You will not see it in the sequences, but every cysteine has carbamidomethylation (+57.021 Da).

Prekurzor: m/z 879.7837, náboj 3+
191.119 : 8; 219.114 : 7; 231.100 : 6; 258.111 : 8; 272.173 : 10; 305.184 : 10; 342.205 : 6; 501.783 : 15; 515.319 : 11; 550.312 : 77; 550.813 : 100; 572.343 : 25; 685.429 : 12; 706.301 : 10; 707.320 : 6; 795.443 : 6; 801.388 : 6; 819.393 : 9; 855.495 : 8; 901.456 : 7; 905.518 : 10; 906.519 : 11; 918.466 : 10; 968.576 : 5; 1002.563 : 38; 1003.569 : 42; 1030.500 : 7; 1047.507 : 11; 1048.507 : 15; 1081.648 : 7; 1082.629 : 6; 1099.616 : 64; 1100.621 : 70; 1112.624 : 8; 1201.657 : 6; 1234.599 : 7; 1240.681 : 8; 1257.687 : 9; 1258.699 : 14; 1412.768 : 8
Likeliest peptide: FATEQEIVEWFGTPPGYLGPIGTK - confident, 99%
Modified residues: none | Elemental formula: C125H181N27O36 | Error: +4.9 ppm | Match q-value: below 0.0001 | Protein match: Proline--tRNA ligase (proS, A0AB74DBM3) | Location: 321-344 | Residues whose order the peaks leave open: F1-A2, T3-E6, W10-F11, G12-T13, G16-Y17, P20-I21, G22-K24
Explained peaks: 191.119 is a2 | 219.114 is b2 | 231.100 is int TE | 258.111 is int EQ | 305.184 is y3 | 342.205 is int EIV | 501.783 is y10^2 | 515.319 is y5 | 550.312 is y11^2 | 550.813 is y11^2 iso1 | 572.343 is y6 | 685.429 is y7 | 706.301 is b6 | 801.388 is b7-H2O | 819.393 is b7 | 901.456 is y17-NH3^2 | 905.518 is y9 | 906.519 is y9 iso1 | 918.466 is b8 | 1002.563 is y10 | 1003.569 is y10 iso1 | 1047.507 is b9 | 1099.616 is y11 | 1100.621 is y11 iso1 | 1240.681 is y13-NH3 | 1257.687 is y13

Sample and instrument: This sample is of Burkholderia sp. H5.7(2011) origin. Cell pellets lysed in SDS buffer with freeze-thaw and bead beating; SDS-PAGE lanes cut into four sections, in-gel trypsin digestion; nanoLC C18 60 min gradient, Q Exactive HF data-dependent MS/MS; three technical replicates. The sample: strain: SRS-46; genome: SAMN08567954; material: cells; treatment: untreated (no uranium); dose: 0 µM uranium; time: 1 day; medium: 4 M medium with 0.04% yeast extract. enzyme=trypsin.